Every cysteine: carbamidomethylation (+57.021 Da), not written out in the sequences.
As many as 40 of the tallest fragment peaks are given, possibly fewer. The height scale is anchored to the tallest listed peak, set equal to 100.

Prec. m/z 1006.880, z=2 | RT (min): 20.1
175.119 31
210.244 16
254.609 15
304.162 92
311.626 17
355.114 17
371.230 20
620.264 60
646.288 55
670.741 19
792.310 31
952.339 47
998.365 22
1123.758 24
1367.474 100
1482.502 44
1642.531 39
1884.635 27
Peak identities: {"1367.474": "y12+", "304.162": "y2+", "620.264": "y5+", "646.288": "b5+", "952.339": "y8+", "1482.502": "y13+", "1642.531": "y14+", "175.119": "y1+", "792.310": "y7+", "998.365": "precursor-NH3++", "371.230": "b3+"}
Peptide candidates:
* KLECN(+0.98)GENDCGDNSDER (99%)
Molecular formula: C74H117N25O37S2
Cleavages seen: 8 of 16
Measured neutral mass: 2011.745 Da

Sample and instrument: Sample organism: Homo sapiens. Digestion protease: trypsin. Analysis was carried out on Orbitrap Fusion Lumos.